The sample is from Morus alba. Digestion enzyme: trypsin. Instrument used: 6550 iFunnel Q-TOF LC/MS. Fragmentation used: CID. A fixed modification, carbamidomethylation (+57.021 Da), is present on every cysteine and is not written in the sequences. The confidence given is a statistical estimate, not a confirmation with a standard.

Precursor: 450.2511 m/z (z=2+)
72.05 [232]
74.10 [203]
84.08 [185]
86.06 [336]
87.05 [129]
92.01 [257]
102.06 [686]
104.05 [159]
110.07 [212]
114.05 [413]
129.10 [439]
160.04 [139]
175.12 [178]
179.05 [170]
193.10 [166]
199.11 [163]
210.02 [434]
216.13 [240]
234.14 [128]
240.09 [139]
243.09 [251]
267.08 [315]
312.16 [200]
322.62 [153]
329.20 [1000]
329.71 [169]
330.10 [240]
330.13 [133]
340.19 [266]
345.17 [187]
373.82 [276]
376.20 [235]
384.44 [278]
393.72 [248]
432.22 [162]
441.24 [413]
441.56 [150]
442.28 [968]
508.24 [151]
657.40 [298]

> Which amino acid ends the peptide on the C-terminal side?
That is arginine (R).

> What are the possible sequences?
[Acetyl]-AESKPGLR, 95%

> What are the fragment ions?
  329.20 y_6 2+
  442.28 y_4
  102.06 immonium E
  114.05 b_1
  441.24 p-H2O 2+
  86.06 a_1
  657.40 y_6
  393.72 y_7 2+
  345.17 ESK internal
  84.08 immonium K-NH3
  175.12 y_1
  330.13 b_3